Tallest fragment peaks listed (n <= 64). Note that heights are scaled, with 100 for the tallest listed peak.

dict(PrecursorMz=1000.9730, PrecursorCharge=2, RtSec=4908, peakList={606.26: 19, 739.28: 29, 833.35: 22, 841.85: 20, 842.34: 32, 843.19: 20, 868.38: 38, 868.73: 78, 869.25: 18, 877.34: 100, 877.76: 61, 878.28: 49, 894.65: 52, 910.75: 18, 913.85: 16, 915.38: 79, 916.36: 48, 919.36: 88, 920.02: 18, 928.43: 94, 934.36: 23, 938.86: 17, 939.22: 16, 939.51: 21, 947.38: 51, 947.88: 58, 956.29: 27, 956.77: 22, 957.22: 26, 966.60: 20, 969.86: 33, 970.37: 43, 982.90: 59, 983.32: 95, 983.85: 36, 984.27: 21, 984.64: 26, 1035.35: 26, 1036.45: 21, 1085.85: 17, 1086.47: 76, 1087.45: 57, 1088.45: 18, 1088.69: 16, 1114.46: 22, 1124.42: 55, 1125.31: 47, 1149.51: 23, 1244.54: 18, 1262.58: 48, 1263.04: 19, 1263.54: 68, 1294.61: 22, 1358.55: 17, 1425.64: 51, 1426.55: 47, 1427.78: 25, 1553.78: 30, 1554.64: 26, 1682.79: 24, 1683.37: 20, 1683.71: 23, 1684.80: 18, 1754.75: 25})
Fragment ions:
  739.28 y_7
  1124.42 y_11
  1294.61 y_13 +GI
  606.26 b_5
  877.34 b_8 +TGI
  934.36 b_9 +G
  1035.35 b_10 +T
  1149.51 b_11 +N
  1262.58 b_12 +L
  1425.64 b_13 +Y
  1553.78 b_14 +Q
  1682.79 b_15 +E
  841.85 b_15++
  1244.54 b_12-H2O
  1036.45 b_10 isotope
  1125.31 y_11 isotope
  1426.55 b_13 isotope
  1554.64 b_14 isotope
Proposed peptides: {"HGFTYTGIGTNLYQEATGA": 0.99}
PTMs: none
Precursor error: +1.9 ppm
Explained intensity: 27%
Cleavages seen: 10 of 18
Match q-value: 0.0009

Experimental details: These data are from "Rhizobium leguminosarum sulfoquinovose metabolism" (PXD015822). The sample under study is from Rhizobium cf. leguminosarum. Recorded for this sample: material: whole cell lysate; treatment: sulfoquinovose. The proteins were cleaved with trypsin. These are CID spectra acquired on LTQ Orbitrap Elite. Low-resolution MS/MS; allow 0.5 m/z on fragment masses.